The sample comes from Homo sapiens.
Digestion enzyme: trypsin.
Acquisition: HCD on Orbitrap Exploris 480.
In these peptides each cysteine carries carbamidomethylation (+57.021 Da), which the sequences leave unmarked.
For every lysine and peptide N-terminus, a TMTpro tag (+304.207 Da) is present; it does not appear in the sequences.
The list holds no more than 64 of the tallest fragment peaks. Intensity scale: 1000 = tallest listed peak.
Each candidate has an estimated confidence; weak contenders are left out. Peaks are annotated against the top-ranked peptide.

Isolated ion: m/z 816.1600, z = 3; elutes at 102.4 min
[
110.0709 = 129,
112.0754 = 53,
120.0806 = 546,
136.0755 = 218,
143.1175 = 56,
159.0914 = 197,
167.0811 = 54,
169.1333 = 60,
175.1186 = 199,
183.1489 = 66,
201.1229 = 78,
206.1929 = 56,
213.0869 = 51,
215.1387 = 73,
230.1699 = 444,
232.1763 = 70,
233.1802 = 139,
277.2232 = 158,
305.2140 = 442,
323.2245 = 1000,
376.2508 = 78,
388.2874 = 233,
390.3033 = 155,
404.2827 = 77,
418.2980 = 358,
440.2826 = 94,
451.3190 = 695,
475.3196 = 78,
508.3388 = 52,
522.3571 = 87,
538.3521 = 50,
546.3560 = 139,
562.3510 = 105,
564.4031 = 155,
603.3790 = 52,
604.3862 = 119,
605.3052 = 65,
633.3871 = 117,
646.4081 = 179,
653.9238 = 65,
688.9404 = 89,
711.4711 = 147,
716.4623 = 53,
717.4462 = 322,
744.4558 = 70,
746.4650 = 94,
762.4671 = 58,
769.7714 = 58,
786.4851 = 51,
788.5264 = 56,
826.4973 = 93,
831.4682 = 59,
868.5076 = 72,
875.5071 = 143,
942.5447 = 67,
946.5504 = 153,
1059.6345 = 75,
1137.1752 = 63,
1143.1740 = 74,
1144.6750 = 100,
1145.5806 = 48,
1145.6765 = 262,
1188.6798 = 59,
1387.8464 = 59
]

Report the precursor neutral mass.
Applying (m/z − 1.00728) × 3 yields 2445.458 Da.

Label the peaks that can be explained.
imm F: 120.0806
cleaved tag: 305.2140
a1: 390.3033
b1: 418.2980
y1: 451.3190
b2: 546.3560
y2: 564.4031
b3: 633.3871
y3: 711.4711
b4: 746.4650
y8++: 786.4851
y4: 826.4973
b10++: 868.5076
b5: 875.5071
y11-NH3++: 942.5447
b6: 946.5504
b7: 1059.6345
b8: 1188.6798
y6: 1387.8464

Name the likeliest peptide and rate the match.
LQSLEAIEKDFLK
How sure: 99%

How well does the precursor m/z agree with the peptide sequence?
-3.4 ppm, based on a calculated m/z of 816.1628.